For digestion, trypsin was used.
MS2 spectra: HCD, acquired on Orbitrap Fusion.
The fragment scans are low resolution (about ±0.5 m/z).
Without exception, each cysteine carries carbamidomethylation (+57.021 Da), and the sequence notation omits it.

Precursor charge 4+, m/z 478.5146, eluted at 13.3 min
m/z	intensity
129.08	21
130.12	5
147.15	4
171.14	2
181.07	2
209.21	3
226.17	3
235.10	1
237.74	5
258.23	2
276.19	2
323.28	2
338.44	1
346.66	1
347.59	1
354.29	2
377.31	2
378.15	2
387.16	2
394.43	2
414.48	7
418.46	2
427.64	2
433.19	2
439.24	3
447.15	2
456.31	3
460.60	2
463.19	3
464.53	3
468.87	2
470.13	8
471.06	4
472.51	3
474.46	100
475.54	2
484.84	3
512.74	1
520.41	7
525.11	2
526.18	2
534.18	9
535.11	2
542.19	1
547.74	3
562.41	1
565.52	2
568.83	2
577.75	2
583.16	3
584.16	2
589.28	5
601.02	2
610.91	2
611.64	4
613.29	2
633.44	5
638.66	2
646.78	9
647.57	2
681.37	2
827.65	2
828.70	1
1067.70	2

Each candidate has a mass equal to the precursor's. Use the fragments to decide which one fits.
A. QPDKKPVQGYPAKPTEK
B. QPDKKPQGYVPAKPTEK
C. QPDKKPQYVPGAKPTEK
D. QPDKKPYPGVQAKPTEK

The answer is C. Matched b and y ions per candidate: 13 for A, 13 for B, 16 for C and 13 for D.

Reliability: 99%
Assignments:
129.08 → y1-H2O
147.15 → y1
209.21 → b2-NH3
226.17 → b2
237.74 → y4 2+
377.31 → y3
414.48 → y8 2+
456.31 → y4-H2O
534.18 → b9-H2O 2+ or b9-NH3 2+
646.78 → b12-H2O 2+ or b12-NH3 2+